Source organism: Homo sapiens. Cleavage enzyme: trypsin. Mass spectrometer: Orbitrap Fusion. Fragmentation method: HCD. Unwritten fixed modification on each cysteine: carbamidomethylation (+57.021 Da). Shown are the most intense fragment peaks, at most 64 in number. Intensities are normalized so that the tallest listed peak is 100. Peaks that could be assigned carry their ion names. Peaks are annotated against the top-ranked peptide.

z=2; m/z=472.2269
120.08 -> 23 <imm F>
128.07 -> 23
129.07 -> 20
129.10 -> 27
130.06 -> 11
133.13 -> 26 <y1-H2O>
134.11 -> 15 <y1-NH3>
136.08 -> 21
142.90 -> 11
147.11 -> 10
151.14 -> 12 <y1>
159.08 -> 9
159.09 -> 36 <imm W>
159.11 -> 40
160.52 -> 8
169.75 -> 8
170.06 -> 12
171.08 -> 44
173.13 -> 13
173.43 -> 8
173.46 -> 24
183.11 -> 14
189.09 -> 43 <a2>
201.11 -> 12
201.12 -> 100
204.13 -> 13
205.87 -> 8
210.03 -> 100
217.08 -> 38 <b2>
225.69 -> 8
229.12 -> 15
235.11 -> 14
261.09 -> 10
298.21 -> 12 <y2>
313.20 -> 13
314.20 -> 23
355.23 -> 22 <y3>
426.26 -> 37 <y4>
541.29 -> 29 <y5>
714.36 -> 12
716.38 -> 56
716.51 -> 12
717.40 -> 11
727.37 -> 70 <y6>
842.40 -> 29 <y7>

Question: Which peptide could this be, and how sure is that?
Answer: TDWDAGFK[Label:2H(4)]
How sure: 0.99

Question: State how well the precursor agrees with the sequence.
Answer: By calculation the m/z is 472.2265, which means an error of +0.8 ppm.

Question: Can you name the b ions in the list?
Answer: b2.